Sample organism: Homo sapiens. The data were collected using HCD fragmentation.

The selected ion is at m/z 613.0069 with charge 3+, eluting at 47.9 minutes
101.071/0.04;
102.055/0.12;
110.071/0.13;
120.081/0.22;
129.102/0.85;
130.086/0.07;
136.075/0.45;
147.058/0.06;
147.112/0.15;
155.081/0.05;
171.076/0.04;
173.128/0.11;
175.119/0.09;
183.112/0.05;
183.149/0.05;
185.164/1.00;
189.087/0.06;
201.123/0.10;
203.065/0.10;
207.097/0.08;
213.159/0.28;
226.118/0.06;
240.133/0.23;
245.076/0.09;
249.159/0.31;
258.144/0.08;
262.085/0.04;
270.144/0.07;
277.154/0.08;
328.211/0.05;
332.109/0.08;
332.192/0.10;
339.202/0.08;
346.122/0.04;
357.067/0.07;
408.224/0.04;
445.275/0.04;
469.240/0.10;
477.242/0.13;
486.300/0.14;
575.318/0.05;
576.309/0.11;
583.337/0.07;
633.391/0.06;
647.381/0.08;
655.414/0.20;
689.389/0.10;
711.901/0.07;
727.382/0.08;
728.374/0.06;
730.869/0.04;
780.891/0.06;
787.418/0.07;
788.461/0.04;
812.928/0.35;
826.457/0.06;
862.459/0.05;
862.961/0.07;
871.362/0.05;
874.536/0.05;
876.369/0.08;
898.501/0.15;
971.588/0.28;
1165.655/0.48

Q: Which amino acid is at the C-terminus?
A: Lysine, symbol K.

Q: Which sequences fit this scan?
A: LVSDEKPGIGGEPLLGQK, probability 0.99

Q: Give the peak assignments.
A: a2+ = 185.164, y1-H2O+ = 129.102, y12+ = 1165.655, y16++ = 812.928, b2+ = 213.159, y6+ = 655.414, y1+ = 147.112, y9+ = 898.501, imm(E) = 102.055, y3+ = 332.192, int(SDE) = 332.109, y2-NH3+ = 258.144, y13++ = 647.381, y17++ M+1 = 862.961, y12++ = 583.337, y1-NH3+ = 130.086, y14++ = 711.901, y17++ = 862.459, y6++ = 328.211, imm(Q) = 101.071, y4+ = 445.275

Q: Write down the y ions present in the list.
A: y1, y3, y4, y6, y9, y12, y13, y14, y16 and y17.

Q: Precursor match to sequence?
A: From the calculated m/z, 613.0070, an error of -0.2 ppm follows.

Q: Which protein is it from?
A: EF-hand domain-containing family member C2 (EFHC2, Q5JST6), residues 35 to 52.